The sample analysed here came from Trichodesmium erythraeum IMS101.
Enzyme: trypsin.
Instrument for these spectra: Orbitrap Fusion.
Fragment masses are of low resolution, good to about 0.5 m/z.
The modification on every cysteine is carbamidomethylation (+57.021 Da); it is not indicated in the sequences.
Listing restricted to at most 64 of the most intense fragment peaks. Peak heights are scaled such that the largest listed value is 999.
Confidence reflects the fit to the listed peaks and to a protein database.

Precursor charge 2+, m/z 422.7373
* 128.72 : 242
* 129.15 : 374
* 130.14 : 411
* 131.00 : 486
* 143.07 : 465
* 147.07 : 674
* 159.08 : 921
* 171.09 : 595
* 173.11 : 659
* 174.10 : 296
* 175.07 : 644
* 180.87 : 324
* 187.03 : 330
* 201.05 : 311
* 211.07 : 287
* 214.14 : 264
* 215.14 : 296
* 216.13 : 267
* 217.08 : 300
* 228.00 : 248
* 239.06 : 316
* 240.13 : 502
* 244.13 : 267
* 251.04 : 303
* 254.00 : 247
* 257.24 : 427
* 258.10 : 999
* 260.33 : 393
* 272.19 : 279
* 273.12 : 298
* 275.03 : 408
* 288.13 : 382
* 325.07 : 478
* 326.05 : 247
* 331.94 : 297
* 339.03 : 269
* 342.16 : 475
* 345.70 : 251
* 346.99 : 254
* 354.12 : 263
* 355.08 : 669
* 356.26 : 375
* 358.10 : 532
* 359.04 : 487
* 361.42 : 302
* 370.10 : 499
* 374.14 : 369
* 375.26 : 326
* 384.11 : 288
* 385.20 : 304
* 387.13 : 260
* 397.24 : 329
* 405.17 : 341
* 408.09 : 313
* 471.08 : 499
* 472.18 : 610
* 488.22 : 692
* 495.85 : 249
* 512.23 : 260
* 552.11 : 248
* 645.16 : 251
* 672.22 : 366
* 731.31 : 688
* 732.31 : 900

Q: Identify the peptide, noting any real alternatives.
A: LGWNVQK
Confidence: secure

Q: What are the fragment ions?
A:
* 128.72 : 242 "n/a"
* 129.15 : 374 "n/a"
* 130.14 : 411 "n/a"
* 131.00 : 486 "n/a"
* 143.07 : 465 "a2"
* 147.07 : 674 "y1"
* 159.08 : 921 "immonium W"
* 171.09 : 595 "b2"
* 173.11 : 659 "n/a"
* 174.10 : 296 "n/a"
* 175.07 : 644 "n/a"
* 180.87 : 324 "n/a"
* 187.03 : 330 "n/a"
* 201.05 : 311 "n/a"
* 211.07 : 287 "n/a"
* 214.14 : 264 "n/a"
* 215.14 : 296 "n/a"
* 216.13 : 267 "n/a"
* 217.08 : 300 "n/a"
* 228.00 : 248 "n/a"
* 239.06 : 316 "n/a"
* 240.13 : 502 "n/a"
* 244.13 : 267 "n/a"
* 251.04 : 303 "n/a"
* 254.00 : 247 "n/a"
* 257.24 : 427 "n/a"
* 258.10 : 999 "n/a"
* 260.33 : 393 "n/a"
* 272.19 : 279 "n/a"
* 273.12 : 298 "n/a"
* 275.03 : 408 "y2"
* 288.13 : 382 "n/a"
* 325.07 : 478 "n/a"
* 326.05 : 247 "n/a"
* 331.94 : 297 "n/a"
* 339.03 : 269 "b3-H2O"
* 342.16 : 475 "n/a"
* 345.70 : 251 "n/a"
* 346.99 : 254 "n/a"
* 354.12 : 263 "n/a"
* 355.08 : 669 "n/a"
* 356.26 : 375 "n/a"
* 358.10 : 532 "n/a"
* 359.04 : 487 "n/a"
* 361.42 : 302 "n/a"
* 370.10 : 499 "n/a"
* 374.14 : 369 "y3"
* 375.26 : 326 "n/a"
* 384.11 : 288 "n/a"
* 385.20 : 304 "n/a"
* 387.13 : 260 "n/a"
* 397.24 : 329 "n/a"
* 405.17 : 341 "n/a"
* 408.09 : 313 "n/a"
* 471.08 : 499 "n/a"
* 472.18 : 610 "n/a"
* 488.22 : 692 "y4"
* 495.85 : 249 "n/a"
* 512.23 : 260 "n/a"
* 552.11 : 248 "n/a"
* 645.16 : 251 "n/a"
* 672.22 : 366 "n/a"
* 731.31 : 688 "y6"
* 732.31 : 900 "n/a"